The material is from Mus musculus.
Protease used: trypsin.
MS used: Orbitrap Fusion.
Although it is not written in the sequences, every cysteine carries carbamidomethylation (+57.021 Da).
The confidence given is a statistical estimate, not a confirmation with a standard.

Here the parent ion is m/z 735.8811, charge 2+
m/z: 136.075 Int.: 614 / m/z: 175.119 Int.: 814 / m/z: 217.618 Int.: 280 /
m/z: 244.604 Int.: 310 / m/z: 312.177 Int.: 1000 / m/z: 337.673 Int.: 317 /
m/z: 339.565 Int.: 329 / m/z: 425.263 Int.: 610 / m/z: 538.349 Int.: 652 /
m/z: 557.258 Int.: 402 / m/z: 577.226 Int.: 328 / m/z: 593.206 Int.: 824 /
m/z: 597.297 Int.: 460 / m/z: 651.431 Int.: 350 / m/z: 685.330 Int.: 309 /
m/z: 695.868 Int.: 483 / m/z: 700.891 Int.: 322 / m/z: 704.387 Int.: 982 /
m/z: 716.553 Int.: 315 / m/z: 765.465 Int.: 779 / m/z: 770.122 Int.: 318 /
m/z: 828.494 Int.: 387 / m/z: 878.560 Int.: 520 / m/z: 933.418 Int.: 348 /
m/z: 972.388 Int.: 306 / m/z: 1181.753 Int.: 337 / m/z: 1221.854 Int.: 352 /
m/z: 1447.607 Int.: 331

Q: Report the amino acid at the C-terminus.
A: Arginine [R].

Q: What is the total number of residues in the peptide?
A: 12 residues long.

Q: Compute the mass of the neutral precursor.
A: 1469.748 Da, found by subtracting 1.00728 from the m/z and multiplying the difference by 2.

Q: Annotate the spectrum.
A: {"y1 +R": 175.12, "y2 +H": 312.18, "y3 +I": 425.26, "y4 +L": 538.35, "y5 +L": 651.43, "y6 +N": 765.47, "y7 +L": 878.56, "b5": 593.21, "b8 +LNL": 933.42, "immonium Y": 136.08}

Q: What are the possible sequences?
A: [-17.0265]-QGYNM[+15.9949]LNLLIHR
Assignment confidence: 99%

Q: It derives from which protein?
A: Pre-mRNA-processing-splicing factor 8 (Prpf8, Q99PV0), residues 499 to 510.

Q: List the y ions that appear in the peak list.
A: y1, y2, y3, y4, y5, y6 and y7.

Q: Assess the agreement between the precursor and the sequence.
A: Calculation gives m/z 735.8797, hence an error of +1.9 ppm.